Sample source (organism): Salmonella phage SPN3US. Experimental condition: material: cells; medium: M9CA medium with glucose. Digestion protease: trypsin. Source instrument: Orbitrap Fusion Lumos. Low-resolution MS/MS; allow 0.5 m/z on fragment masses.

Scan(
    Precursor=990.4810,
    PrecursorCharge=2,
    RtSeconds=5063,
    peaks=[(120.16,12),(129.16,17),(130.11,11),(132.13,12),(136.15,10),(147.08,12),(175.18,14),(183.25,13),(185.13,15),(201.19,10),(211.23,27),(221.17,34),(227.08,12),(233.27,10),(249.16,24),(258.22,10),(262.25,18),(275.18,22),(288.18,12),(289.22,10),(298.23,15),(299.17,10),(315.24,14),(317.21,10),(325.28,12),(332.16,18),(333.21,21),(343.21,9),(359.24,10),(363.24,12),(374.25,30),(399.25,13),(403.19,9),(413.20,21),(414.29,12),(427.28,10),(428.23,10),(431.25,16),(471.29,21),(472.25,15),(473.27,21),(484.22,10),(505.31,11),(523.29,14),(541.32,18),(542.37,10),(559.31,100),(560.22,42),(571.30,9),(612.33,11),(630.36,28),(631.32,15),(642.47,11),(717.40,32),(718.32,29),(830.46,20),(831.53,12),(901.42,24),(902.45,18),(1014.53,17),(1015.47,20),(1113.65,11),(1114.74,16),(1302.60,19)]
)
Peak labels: y1 = 147.08 | y2 = 262.25 | y3 = 333.21 | y5 = 559.31 | y6 = 630.36 | y7 = 717.40 | y8 = 830.46 | y9 = 901.42 | y10 = 1014.53 | y11 = 1113.65 | b2 = 249.16 | b3 = 363.24 | b4 = 523.29 | y1-H2O = 129.16 | y3-H2O = 315.24 | y5-H2O = 541.32 | y6-H2O = 612.33 | b4-H2O = 505.31 | a2 = 221.17 | imm. F = 120.16 | y5 13C = 560.22 | y6 13C = 631.32 | y8 13C = 831.53 | y9 13C = 902.45
Possible identities:
* TFNC[Carbamidomethyl]GVGMVIALSAPEADK [99%]
Modified residues: carbamidomethylation on C4
Molecular formula: C85H138N22O28S2
Intensity explained: 48%
Cleavages seen: 13 of 18
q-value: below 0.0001
Neutral mass: 1978.947 Da